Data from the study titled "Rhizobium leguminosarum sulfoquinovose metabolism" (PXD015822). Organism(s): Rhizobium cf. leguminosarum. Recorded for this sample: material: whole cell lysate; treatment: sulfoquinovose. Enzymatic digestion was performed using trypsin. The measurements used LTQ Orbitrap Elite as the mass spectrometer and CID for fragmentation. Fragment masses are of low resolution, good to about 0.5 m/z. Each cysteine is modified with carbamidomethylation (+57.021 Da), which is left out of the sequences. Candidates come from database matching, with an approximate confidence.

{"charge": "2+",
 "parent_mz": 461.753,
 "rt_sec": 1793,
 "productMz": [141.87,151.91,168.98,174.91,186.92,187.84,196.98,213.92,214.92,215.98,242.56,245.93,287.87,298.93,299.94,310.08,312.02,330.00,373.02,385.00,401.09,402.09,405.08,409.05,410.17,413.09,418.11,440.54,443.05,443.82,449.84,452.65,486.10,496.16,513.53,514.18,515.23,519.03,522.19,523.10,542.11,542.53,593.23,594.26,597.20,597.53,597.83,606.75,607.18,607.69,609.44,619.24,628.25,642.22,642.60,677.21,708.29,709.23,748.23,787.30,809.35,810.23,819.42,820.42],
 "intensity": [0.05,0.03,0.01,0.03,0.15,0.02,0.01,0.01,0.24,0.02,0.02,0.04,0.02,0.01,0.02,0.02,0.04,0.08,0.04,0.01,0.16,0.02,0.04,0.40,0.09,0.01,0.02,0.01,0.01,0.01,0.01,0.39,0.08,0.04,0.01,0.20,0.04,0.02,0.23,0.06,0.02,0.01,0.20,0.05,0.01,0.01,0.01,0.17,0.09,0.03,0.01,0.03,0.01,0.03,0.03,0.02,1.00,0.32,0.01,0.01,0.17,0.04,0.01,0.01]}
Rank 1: ITDAIYAR [99%]
Molecular formula: C41H67N11O13; Monoisotopic mass: 921.4920 Da; Share of listed intensity explained: 80%; Bond coverage: 7 of 7; Residues the ladder does not order: none
Labelled peaks: y(1) = 174.91 | y(2) = 245.93 | y(3) = 409.05 | y(4) = 522.19 | y(5) = 593.23 | y(6) = 708.29 | y(7) = 809.35 | y(7)^2+ = 405.08 | b(2) = 214.92 | b(3) = 330.00 | b(4) = 401.09 | b(5) = 514.18 | b(3)-H2O = 312.02 | b(5)-H2O = 496.16 | a(2) = 186.92 | prec-H2O^2+ = 452.65 | b(4) 13C = 402.09 | y(3) 13C = 410.17 | b(5) 13C = 515.23 | y(4) 13C = 523.10 | y(5) 13C = 594.26 | y(6) 13C = 709.23 | y(7) 13C = 810.23